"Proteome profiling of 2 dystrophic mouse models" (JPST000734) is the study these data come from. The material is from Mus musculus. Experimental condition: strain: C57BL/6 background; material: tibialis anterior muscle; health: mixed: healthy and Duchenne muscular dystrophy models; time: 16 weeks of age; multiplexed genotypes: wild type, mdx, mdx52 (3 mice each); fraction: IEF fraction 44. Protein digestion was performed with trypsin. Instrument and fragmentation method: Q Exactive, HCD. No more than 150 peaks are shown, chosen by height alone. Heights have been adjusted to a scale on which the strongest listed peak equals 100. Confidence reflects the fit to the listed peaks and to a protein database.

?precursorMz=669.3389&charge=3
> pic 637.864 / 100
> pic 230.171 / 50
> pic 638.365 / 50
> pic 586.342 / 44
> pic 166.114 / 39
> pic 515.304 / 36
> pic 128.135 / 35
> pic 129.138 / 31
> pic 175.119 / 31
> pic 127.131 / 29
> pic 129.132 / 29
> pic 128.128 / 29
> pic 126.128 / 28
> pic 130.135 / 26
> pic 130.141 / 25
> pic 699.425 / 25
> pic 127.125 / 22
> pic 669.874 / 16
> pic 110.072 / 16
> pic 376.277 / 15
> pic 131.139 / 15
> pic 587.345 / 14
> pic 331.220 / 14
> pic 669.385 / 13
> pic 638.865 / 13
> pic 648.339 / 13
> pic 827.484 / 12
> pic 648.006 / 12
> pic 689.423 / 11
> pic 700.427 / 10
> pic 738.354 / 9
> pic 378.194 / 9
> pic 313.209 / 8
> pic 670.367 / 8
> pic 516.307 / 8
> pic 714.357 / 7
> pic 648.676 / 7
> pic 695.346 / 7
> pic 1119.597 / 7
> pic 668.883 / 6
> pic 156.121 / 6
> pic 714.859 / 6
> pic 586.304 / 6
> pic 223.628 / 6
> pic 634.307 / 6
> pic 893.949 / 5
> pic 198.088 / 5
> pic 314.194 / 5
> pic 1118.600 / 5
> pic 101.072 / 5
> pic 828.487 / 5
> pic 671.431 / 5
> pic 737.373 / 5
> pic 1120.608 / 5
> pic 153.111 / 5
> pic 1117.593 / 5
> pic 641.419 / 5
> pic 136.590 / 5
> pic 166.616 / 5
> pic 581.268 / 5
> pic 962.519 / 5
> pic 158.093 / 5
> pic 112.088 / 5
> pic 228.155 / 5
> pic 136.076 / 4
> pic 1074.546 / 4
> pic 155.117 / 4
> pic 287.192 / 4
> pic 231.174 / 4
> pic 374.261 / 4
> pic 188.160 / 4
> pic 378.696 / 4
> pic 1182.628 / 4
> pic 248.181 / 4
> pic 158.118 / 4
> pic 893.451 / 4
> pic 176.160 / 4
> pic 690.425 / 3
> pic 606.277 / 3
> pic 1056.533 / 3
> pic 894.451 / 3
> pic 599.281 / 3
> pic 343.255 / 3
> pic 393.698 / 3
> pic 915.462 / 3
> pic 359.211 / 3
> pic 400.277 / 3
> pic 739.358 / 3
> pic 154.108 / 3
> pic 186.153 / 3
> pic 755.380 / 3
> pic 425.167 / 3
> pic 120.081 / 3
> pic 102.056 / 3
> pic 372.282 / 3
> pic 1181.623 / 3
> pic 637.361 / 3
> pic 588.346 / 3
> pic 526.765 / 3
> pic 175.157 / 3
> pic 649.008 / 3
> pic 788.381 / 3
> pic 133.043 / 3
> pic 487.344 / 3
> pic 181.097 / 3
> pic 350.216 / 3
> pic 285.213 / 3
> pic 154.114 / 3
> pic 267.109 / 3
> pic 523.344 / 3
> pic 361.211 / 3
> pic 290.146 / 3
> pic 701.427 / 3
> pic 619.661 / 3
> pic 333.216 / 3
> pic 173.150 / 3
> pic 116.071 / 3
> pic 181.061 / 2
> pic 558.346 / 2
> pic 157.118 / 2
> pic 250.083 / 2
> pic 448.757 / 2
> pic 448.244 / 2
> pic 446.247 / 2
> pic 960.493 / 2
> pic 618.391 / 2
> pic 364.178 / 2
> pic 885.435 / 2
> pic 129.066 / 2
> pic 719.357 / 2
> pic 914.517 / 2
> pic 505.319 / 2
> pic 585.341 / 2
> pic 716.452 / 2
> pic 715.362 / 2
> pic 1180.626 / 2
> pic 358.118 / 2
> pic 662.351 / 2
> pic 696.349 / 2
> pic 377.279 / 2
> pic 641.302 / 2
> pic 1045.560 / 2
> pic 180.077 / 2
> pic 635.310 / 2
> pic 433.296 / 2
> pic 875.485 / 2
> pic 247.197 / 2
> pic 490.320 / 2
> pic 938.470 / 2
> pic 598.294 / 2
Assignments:
175.119	y1 +R
331.220	y2 +R
166.114	y2^2
446.247	y3 +D
223.628	y3^2
287.192	b1 +[+229.1629]-G
400.277	b2 +L
515.304	b3 +D
586.342	b4 +A
699.425	b5 +I
827.484	b6 +Q
1074.546	b8 +C[+57.0215]S
158.093	y1-NH3
313.209	y2-H2O
314.194	y2-NH3
755.380	y6-CH4SO
1056.533	b8-H2O
372.282	a2
558.346	a4
671.431	a5
648.006	precursor-CH4SO^3
101.072	immonium Q
102.056	immonium E
112.088	immonium R-NH3
133.043	immonium C(cam)
230.171	intact tag
126.128	reporter
127.125	reporter
127.131	reporter
128.128	reporter
128.135	reporter
129.132	reporter
129.138	reporter
130.135	reporter
130.141	reporter
131.139	reporter
166.616	y2^2 isotope
231.174	intact tag isotope
516.307	b3 isotope
587.345	b4 isotope
588.346	b4 2nd isotope
648.339	precursor-CH4SO^3 isotope
648.676	precursor-CH4SO^3 2nd isotope
649.008	precursor-CH4SO^3 3rd isotope
700.427	b5 isotope
701.427	b5 2nd isotope
828.487	b6 isotope
Peptide call: [+229.1629]-GLDAIQC[+57.0215]SLPM[+15.9949]EDRR, probability 99%
Mods: a TMT 6/10/11-plex tag on the N-terminus, carbamidomethylation on C7 and oxidation on M11; Molecular formula: C79[13C]4H141N24[15N]O28S2; Theoretical neutral mass: 2004.9924 Da; Error: +1.2 ppm; Intensity explained: 54%; Cleavages seen: 10 of 14